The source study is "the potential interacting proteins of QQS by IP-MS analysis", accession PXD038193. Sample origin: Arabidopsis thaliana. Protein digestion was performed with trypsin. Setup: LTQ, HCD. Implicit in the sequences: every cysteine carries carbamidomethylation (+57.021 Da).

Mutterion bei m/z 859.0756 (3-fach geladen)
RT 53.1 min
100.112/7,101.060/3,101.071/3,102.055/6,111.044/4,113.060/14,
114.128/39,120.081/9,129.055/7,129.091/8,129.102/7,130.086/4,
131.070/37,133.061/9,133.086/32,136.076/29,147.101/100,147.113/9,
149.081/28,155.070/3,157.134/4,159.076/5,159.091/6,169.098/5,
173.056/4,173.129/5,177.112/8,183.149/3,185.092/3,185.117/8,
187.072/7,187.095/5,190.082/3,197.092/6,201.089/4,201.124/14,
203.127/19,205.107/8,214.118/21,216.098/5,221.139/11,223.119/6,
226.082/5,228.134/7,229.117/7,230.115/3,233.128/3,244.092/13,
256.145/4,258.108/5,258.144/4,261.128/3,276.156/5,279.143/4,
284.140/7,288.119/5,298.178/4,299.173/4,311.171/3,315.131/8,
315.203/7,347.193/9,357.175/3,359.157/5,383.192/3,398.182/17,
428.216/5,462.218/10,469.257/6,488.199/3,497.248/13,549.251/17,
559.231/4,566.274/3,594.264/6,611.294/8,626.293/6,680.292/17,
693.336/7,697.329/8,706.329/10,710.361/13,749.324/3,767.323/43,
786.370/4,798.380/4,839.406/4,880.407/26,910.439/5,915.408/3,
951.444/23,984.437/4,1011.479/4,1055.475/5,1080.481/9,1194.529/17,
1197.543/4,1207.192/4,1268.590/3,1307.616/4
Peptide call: VNPWNVEATGEALNEALSMSDAEK (99%)
Calculated monoisotopic mass: 2574.1908 Da
Error: +5.5 ppm
Intensity explained: 40%
Cleavages seen: 20 of 23
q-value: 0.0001
Measured neutral mass: 2574.205 Da
Ions assigned:
- y1, 147.11
- y2, 276.16
- y3, 347.19
- y4, 462.22
- y5, 549.25
- y6, 680.29
- y7, 767.32
- y8, 880.41
- y9, 951.44
- y10, 1080.48
- y11, 1194.53
- y12, 1307.62
- b2, 214.12
- b3, 311.17
- b4, 497.25
- b5, 611.29
- b6, 710.36
- b7, 839.41
- b8, 910.44
- b11, 1197.54
- b12, 1268.59
- y1-H2O, 129.10
- y1-NH3, 130.09
- y2-H2O, 258.14
- b2-NH3, 197.09
- b5-NH3, 594.26
- b6-NH3, 693.34
- a4, 469.26
- internal-ATG, 230.12
- internal-GEA, 258.11
- internal-TGE, 288.12
- internal-ALN, 299.17
- internal-NEA, 315.13
- internal-LNE, 357.18
- internal-EATG, 359.16
- internal-NPW, 398.18
- internal-EALN, 428.22
- internal-PWNVE, 626.29
- internal-PWNVEA, 697.33
- Imm-E, 102.06
- Imm-W, 159.09